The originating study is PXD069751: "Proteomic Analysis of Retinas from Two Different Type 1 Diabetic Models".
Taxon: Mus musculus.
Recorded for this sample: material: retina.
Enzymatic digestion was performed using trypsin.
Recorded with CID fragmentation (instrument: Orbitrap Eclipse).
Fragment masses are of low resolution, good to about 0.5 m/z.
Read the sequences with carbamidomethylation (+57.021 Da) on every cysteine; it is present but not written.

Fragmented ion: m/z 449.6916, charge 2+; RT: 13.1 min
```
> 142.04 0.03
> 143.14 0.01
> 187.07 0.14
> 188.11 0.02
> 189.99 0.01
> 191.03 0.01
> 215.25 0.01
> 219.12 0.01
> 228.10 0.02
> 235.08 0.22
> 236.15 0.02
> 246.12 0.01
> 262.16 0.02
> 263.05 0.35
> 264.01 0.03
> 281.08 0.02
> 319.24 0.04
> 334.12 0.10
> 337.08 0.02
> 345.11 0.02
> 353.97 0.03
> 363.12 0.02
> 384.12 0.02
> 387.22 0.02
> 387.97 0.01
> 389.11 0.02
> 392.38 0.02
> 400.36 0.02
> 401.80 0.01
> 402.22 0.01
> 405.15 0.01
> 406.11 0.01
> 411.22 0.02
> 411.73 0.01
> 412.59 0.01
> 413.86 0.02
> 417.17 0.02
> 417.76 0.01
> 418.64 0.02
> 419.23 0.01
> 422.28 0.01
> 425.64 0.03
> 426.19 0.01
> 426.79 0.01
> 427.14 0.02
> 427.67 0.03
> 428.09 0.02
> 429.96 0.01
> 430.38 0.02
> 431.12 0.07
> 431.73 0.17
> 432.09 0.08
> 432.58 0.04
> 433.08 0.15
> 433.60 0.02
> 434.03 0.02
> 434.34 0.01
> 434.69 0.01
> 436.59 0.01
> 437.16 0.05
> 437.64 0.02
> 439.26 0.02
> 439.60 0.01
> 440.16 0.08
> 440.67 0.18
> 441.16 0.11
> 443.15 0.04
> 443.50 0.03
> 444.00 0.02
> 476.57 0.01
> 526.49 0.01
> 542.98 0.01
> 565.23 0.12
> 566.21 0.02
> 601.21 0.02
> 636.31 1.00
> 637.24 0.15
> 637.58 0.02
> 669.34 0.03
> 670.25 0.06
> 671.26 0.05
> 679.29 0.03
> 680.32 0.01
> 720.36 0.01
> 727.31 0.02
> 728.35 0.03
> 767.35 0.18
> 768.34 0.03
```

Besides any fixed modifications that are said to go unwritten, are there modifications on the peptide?
No.

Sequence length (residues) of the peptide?
Residue count: 8.

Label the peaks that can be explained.
y3 +TSR (363.12), y5 +DS (565.23), y6 +A (636.31), y7 +M (767.35), y7 2+ (384.12), b2 +MM (263.05), b3 +A (334.12), b6 +DST (637.24), y3-H2O (345.11), b4-H2O (431.12), a2 (235.08), b4-NH3 or y4-H2O (432.09), precursor-H2O 2+ (440.67), y5 M+1 (566.21), y7 M+1 (768.34)

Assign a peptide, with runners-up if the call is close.
MMADSTSR
Probability correct: 0.95

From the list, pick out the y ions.
y3, y5, y6 and y7.

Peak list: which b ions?
b2, b3 and b6.